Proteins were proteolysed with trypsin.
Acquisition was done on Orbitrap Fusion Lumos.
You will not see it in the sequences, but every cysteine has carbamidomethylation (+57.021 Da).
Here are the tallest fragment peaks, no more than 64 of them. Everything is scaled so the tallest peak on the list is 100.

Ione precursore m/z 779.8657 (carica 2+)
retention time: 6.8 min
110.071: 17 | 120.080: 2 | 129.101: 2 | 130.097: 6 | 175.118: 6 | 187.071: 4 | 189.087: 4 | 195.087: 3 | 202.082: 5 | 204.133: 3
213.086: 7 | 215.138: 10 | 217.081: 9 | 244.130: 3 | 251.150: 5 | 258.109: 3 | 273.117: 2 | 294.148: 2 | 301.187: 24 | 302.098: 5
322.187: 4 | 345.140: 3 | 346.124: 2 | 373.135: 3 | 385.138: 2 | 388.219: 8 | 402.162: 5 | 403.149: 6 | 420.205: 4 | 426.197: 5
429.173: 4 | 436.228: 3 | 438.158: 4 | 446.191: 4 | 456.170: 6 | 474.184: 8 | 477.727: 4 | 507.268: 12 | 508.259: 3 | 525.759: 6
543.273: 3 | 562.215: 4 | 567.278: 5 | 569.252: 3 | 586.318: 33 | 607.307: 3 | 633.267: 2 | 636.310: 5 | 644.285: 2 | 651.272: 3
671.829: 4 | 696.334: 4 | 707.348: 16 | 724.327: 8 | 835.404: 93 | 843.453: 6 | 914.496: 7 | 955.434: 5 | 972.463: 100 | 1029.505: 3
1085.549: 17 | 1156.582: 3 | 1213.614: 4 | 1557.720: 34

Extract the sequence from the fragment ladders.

Charge 2+ and m/z 779.8657 put the neutral mass of the precursor at 1557.717 Da.

y ions read from the C-terminal end; the starting point is water plus a proton (19.018):
y1 175.118: +156.100 = R
y2 322.187: +147.069 = F
y3 436.228: +114.041 = N
y4 507.268: +71.040 = A
y5 636.310: +129.042 = E
y6 707.348: +71.038 = A
y ion 835.404: +128.056 = a gap that could be Q, or A + G
y ion 972.463: +137.059 = H
y ion 1085.549: +113.086 = L/I
y ion 1156.582: +71.033 = A
y ion 1213.614: +57.032 = G
MH+ exceeds the last y ion by 345.11, corresponding to a stretch that the mass alone does not identify

b series (read from the N-terminus; start 1.007, a proton):
b2 217.081: +216.074 = a gap that could be D + T, or E + S
b3 346.124: +129.043 = E
b4 403.149: +57.025 = G
b5 474.184: +71.035 = A
b7 724.327: +250.143 = a gap that could be H + L/I

Reading, N- to C-terminus: [216.074 Da]EGALH[128.056 Da]AEANFR (unresolved stretches are given as masses). Each L may be isoleucine.

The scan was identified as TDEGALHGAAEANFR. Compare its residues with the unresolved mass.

TD weighs 216.075, for the gap of 216.074.
GA weighs 128.059, for the gap of 128.056.
Whole peptide: calculated 1557.717 Da, measured 1557.717.

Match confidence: confident
Fragment assignments: 110.071 -> imm H, 120.080 -> imm F, 175.118 -> y(1), 187.071 -> int(EG), 189.087 -> a(2), 195.087 -> int(HG), 217.081 -> b(2), 251.150 -> int(LH), 258.109 -> int(EGA), 302.098 -> int(DEG), 322.187 -> y(2), 346.124 -> b(3), 373.135 -> int(DEGA), 385.138 -> b(4)-H2O, 403.149 -> b(4), 436.228 -> y(3), 446.191 -> a(5), 456.170 -> b(5)-H2O, 474.184 -> b(5), 477.727 -> y(9)-H2O²⁺, 507.268 -> y(4), 543.273 -> y(10)²⁺, 569.252 -> b(6)-H2O, 607.307 -> y(12)²⁺, 636.310 -> y(5), 671.829 -> y(13)²⁺, 696.334 -> a(7), 707.348 -> y(6), 724.327 -> b(7), 835.404 -> y(8), 955.434 -> y(9)-NH3, 972.463 -> y(9), 1085.549 -> y(10), 1156.582 -> y(11), 1213.614 -> y(12)